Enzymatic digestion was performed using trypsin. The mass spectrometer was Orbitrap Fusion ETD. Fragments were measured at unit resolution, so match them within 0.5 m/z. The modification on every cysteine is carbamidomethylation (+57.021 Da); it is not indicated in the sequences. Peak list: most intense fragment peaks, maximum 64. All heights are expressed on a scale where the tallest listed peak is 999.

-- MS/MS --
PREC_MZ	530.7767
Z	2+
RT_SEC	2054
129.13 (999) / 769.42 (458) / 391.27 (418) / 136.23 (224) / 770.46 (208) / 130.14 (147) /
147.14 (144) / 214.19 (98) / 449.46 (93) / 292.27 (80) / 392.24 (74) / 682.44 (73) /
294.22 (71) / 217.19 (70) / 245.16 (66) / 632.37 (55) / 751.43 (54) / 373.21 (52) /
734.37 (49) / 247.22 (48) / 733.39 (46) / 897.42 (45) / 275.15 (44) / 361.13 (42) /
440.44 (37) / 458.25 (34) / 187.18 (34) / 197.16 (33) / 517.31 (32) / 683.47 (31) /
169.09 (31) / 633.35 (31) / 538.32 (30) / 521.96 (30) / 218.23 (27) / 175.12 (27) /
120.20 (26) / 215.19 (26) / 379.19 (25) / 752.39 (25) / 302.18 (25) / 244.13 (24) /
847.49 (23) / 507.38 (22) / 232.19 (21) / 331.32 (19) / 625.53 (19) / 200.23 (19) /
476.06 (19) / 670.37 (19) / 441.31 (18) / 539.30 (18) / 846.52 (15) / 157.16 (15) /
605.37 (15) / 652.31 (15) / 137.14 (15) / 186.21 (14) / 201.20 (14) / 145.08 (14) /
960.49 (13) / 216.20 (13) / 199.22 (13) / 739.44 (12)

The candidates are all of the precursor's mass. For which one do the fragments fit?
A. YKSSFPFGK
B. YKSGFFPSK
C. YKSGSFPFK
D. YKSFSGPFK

Final answer: C, YKSGSFPFK. Count the b and y ions that match: 7 for A, 10 for B, 13 for C and 10 for D.

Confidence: almost certain
Identified fragments: 129.13 y1-18 | 769.42 y7 | 391.27 y3 | 770.46 y7 M+1 | 147.14 y1 | 449.46 y8(2+) | 292.27 b2 | 392.24 y3 M+1 | 682.44 y6 | 294.22 y2 | 751.43 y7-18 | 373.21 y3-18 | 275.15 b2-17 | 361.13 b3-18 | 683.47 y6 M+1 | 538.32 y4 | 521.96 p-18(2+) | 120.20 immonium F | 379.19 b3 | 670.37 b6